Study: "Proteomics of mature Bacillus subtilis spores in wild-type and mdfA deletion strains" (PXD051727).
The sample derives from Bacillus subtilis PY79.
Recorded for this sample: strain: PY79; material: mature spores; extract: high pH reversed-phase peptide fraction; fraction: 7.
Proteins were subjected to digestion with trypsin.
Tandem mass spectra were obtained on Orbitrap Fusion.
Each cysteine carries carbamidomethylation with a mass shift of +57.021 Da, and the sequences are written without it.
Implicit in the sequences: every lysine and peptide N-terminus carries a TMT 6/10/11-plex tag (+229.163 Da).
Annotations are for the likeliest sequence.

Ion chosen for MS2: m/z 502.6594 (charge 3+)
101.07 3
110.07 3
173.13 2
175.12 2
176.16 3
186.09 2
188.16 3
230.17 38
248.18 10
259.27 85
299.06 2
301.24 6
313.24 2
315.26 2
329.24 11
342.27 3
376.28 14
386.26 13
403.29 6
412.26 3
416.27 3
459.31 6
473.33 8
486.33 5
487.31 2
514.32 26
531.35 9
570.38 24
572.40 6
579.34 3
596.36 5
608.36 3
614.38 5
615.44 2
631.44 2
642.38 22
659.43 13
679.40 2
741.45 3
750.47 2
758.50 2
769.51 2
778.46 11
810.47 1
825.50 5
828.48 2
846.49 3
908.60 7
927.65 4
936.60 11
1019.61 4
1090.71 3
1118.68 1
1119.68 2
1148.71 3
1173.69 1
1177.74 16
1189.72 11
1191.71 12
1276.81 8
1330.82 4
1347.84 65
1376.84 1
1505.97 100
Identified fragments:
- 376.28: y1
- 473.33: y2
- 570.38: y3
- 927.65: y4
- 1090.71: y5
- 1177.74: y6
- 329.24: b1
- 416.27: b2
- 579.34: b3
- 936.60: b4
- 301.24: a1
- 908.60: a4
- 1505.97: precursor
- 230.17: intact tag
Ranking: {"VSYKPPK": "99%"}
Mods: only the fixed ones; Molecular formula: C63[13C]12H123N12[15N]3O16; Calculated mass: 1504.9586 Da; Explained intensity: 38%; From protein: Uncharacterized ABC transporter ATP-binding protein YvrO (yvrO, O34979); Protein positions: 135-141; Species: Bacillus subtilis; Order taken from the database: none